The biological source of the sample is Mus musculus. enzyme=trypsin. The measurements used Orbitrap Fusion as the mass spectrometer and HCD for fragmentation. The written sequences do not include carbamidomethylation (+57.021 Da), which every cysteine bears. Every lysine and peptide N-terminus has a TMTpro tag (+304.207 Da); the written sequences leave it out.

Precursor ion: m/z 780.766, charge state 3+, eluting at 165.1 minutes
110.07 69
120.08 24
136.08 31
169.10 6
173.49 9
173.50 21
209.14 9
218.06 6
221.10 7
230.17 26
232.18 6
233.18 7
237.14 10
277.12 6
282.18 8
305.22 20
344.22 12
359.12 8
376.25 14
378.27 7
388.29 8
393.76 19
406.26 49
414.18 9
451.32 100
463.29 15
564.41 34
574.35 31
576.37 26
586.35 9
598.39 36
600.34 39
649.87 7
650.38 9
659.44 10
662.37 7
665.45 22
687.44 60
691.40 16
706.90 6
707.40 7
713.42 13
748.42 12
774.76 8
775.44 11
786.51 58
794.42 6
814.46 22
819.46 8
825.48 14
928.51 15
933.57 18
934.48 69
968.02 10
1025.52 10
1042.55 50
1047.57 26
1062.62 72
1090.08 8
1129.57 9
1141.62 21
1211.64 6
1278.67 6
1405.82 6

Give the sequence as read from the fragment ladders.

For precursor m/z 780.766 and charge 3+: neutral mass 2339.276 Da.

y series, read from the C-terminus, beginning at water plus a proton (19.018):
y1 451.32: +432.30 = K(+304.21)
y2 598.39: +147.07 = F
y3 713.42: +115.03 = D
y4 814.46: +101.04 = T
y5 928.51: +114.05 = N
y6 1042.55: +114.04 = N
y7 1141.62: +99.07 = V
y8 1278.67: +137.05 = H
Taking the last y ion from MH+ leaves 1061.61 = unidentified residues

The b series goes from the N-terminus, and its starting value is a proton (1.007):
b1 406.26: +405.25 = T with the terminal +304.21
b3 574.35: +168.09 = possibly A + P
b4 687.44: +113.09 = L/I
b5 786.51: +99.07 = V
b6 933.57: +147.06 = F
b7 1062.62: +129.05 = E

Reading, N- to C-terminus: T[168.09]LVFEHVNNTDFK (unresolved stretches are given as masses). Read L as L or I.

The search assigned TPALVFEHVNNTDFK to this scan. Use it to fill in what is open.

The gap of 168.09 is PA, calculated 168.090.
Its calculated mass is 2339.277 Da, and the precursor gives 2339.276.

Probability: 0.99
Fragment matches:
110.07,Imm-H
120.08,Imm-F
169.10,internal-PA
209.14,internal-HV-CO
237.14,internal-HV
277.12,internal-FE
282.18,internal-PAL
305.22,tag ion
378.27,a1
406.26,b1
414.18,internal-FEH
451.32,y1
574.35,b3
598.39,y2
600.34,b8^2+
649.87,b9^2+
650.38,b9^2+ M+1
659.44,a4
687.44,b4
706.90,b10^2+
707.40,b10^2+ M+1
713.42,y3
774.76,prec-H2O^3+
786.51,b5
814.46,y4
928.51,y5
933.57,b6
968.02,y14^2+
1025.52,y6-NH3
1042.55,y6
1062.62,b7
1141.62,y7
1278.67,y8